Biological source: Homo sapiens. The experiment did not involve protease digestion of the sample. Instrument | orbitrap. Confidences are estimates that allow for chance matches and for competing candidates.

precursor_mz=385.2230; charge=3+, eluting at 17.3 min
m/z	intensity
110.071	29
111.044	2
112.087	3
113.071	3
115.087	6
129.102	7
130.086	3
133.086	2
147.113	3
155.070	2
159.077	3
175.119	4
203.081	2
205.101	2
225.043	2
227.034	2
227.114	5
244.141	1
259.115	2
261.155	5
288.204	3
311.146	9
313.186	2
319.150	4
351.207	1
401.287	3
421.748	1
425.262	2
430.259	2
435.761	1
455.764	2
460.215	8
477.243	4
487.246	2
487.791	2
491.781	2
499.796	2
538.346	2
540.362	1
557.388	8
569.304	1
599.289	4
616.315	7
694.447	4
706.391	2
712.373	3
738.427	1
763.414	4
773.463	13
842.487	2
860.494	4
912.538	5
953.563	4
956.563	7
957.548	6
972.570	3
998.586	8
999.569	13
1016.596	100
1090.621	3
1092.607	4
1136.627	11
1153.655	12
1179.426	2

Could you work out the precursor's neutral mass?
It is 1152.647 Da, since (m/z − 1.00728) × 3 gives that value.

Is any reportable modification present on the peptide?
No modifications to list.

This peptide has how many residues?
Number of residues: 9.

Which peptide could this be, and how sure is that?
SRTDRLLRH (prob. 99%)

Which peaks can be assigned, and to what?
mz,ion
110.071,imm(H)
1153.655,parent
998.586,b(8)
460.215,b(4)
616.315,b(5)
227.114,b(2)-NH3
694.447,y(5)
599.289,b(5)-NH3
712.373,b(6)-NH3
112.087,imm(R-NH3)
425.262,y(3)
455.764,y(7)²⁺
499.796,b(8)²⁺
538.346,y(4)
842.487,b(7)
421.748,b(7)²⁺
244.141,b(2)